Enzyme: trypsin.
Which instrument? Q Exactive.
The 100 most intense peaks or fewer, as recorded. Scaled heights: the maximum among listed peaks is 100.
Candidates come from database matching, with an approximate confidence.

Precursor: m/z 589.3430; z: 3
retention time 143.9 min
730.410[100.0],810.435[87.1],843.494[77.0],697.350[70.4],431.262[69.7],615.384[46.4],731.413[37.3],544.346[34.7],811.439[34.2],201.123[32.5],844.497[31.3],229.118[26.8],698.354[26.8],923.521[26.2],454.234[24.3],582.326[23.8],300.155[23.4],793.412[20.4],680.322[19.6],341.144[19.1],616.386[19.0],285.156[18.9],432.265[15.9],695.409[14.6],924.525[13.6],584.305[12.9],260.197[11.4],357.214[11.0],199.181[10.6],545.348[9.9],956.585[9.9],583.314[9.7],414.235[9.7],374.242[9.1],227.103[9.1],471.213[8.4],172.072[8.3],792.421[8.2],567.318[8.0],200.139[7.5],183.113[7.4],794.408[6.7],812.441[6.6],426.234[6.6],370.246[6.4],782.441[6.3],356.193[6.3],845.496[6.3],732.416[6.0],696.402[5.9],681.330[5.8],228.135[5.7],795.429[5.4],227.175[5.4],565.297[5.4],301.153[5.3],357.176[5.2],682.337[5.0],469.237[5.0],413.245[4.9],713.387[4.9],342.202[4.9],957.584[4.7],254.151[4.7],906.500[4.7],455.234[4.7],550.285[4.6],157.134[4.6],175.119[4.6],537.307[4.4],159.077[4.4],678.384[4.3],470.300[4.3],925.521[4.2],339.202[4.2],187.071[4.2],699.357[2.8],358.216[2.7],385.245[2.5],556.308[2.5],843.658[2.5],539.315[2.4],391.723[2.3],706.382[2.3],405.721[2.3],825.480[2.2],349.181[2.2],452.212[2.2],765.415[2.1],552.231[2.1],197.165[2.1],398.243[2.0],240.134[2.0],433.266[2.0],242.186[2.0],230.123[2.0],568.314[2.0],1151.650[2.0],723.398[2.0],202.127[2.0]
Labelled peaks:
- internal DA-CO, 159.077
- internal DA, 187.071
- internal LL-CO, 199.181
- internal NL-CO, 200.139
- a2, 201.123
- a2 isotope, 202.127
- internal PE, 227.103
- internal LL, 227.175
- internal NL, 228.135
- b2, 229.118
- b2 isotope, 230.123
- internal LK, 242.186
- internal LDA, 300.155
- b3-H2O, 339.202
- internal PEN, 341.144
- internal LLD, 342.202
- b6^2+, 349.181
- internal ENL, 357.176
- b3, 357.214
- b3 isotope, 358.216
- internal ALNV, 398.243
- b7^2+, 405.721
- y8-H2O^2+, 413.245
- internal PENL, 454.234
- internal PENL isotope, 455.234
- y5, 544.346
- y5 isotope, 545.348
- b5-H2O, 565.297
- b10-H2O^2+, 567.318
- b5, 583.314
- y6, 615.384
- y6 isotope, 616.386
- b6-NH3, 680.322
- b6-NH3 isotope, 681.330
- b6-NH3 2nd isotope, 682.337
- y13-H2O^2+, 696.402
- b6, 697.350
- b6 isotope, 698.354
- b6 2nd isotope, 699.357
- y7-NH3, 713.387
- y7, 730.410
- y7 isotope, 731.413
- y7 2nd isotope, 732.416
- a7, 782.441
- b7-H2O, 792.421
- b7-NH3, 793.412
- b7-NH3 isotope, 794.408
- b7, 810.435
- b7 isotope, 811.439
- b7 2nd isotope, 812.441
- y8-H2O, 825.480
- y8, 843.494
- y8 isotope, 844.497
- y8 2nd isotope, 845.496
- b8-NH3, 906.500
- b8, 923.521
- b8 isotope, 924.525
- b8 2nd isotope, 925.521
- y9, 956.585
- y9 isotope, 957.584
Best match: DLKPENLLLDAALNVK [leaning]; DLKPENLLLDALANVK [doubtful]
The order of two neighbouring residues is in doubt.